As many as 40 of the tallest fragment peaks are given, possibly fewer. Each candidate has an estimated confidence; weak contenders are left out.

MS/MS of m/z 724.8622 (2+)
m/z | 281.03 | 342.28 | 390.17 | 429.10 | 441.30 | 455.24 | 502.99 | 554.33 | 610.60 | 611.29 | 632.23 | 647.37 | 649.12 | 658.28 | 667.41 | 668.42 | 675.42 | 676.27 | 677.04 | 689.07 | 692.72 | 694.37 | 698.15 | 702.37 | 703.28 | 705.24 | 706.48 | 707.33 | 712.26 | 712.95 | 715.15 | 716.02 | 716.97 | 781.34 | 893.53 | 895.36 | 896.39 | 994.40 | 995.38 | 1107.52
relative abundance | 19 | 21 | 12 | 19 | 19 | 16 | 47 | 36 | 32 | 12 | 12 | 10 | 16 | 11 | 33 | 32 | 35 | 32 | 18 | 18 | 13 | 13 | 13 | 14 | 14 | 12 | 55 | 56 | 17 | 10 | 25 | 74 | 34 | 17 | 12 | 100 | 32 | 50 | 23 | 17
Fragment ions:
ion	m/z
b3	342.28
y3	390.17
b4	455.24
b5	554.33
y11^2+	611.29
y6	667.41
prec-H2O^2+	716.02
y7	781.34
y8	895.36
y9	994.40
y9 iso1	995.38
y10	1107.52
Call: IDILVNNGGM(+31.99)SQR 0.85
Modifications: dioxidation on M10
Precursor mass error: +0.6 ppm
Matched intensity: 39%
Bonds covered: 7 of 12
Taxon: Homo sapiens

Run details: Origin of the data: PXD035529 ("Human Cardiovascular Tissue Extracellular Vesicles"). Sample details: organism: Homo sapiens; material: carotid artery tissue extracellular vesicles. The peptides result from digestion with trypsin. MS instrument: Orbitrap Fusion Lumos | fragmentation: CID. MS2 resolution: low (0.5 m/z tolerance).